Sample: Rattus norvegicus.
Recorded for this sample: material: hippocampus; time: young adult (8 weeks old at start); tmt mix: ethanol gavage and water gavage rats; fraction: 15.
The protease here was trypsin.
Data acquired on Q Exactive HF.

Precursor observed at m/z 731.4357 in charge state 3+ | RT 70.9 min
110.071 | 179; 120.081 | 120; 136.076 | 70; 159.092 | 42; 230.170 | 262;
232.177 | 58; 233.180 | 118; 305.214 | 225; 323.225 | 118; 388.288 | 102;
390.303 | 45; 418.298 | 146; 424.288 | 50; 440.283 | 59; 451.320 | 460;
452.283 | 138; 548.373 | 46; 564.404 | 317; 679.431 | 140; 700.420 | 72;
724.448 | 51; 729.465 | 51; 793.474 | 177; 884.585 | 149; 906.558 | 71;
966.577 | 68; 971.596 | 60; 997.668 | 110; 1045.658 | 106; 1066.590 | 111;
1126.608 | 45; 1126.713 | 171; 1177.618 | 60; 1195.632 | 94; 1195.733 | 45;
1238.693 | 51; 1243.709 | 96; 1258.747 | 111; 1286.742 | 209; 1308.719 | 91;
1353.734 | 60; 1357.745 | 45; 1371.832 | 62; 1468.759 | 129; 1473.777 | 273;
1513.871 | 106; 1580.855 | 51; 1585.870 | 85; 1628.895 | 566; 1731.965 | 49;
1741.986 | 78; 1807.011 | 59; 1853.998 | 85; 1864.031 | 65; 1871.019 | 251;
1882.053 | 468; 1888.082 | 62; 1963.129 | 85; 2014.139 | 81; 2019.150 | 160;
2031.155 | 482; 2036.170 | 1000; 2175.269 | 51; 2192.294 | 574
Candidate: [TMTpro]-FK[TMTpro]IEC[Carbamidomethyl]LNDIK[TMTpro], 99%
Modifications: a TMTpro tag on the N-terminus, a TMTpro tag on K2, carbamidomethylation on C5 and a TMTpro tag on K10; Monoisotopic mass: 2191.2856 Da; Precursor mass error: -0.2 ppm; Cleavages seen: 9 of 9; Protein match: phosphatidate phosphatase (Lpin2, A0A0G2JY62); Position in protein: 822-831; Protein's organism: Rattus norvegicus; Stretches of unproven order: none
Assigned peaks:
| m/z | ion |
|---|---|
| 451.320 | y1 |
| 564.404 | y2 |
| 679.431 | y3 |
| 793.474 | y4 |
| 906.558 | y5 |
| 1066.590 | y6 |
| 1195.632 | y7 |
| 1308.719 | y8 |
| 452.283 | b1 |
| 884.585 | b2 |
| 997.668 | b3 |
| 1126.713 | b4 |
| 1286.742 | b5 |
| 700.420 | b6++ |
| 1513.871 | b7 |
| 1628.895 | b8 |
| 1741.986 | b9 |
| 1177.618 | y7-H2O |
| 424.288 | a1 |
| 1258.747 | a5 |
| 2192.294 | p |
| 120.081 | imm. F |
| 305.214 | intact tag |